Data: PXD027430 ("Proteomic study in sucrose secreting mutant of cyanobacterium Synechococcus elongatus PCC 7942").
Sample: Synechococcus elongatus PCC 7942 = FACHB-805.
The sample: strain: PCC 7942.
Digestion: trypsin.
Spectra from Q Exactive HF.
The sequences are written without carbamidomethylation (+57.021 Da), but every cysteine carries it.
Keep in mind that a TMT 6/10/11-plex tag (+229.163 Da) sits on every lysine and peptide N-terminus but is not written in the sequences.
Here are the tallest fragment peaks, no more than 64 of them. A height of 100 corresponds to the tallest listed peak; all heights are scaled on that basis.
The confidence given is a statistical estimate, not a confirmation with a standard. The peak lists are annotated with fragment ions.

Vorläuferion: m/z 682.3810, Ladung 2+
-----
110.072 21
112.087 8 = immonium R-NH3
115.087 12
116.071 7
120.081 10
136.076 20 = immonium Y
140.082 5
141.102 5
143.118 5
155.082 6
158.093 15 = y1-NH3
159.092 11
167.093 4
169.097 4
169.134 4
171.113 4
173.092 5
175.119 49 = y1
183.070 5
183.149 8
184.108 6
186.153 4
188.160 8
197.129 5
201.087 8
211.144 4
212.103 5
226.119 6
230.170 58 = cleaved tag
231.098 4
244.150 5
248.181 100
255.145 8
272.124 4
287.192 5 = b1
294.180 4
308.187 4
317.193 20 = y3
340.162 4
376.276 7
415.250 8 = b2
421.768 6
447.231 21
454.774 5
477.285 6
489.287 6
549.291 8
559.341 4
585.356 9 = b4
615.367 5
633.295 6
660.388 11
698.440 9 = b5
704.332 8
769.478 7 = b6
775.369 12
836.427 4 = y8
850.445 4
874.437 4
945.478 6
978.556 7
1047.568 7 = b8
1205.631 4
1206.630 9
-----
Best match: GQLGLAYDAAR (high, 99%)
Mods: only the fixed ones
Mass error: +1.2 ppm
Matched intensity: 34%
Cleavages seen: 8 of 10
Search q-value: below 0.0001
Protein: TPR repeat-containing protein Synpcc7942_0270 (Synpcc7942_0270, P42460)
Location: 297-307
Species: Synechococcus elongatus
Residues the ladder does not order: Y7-D8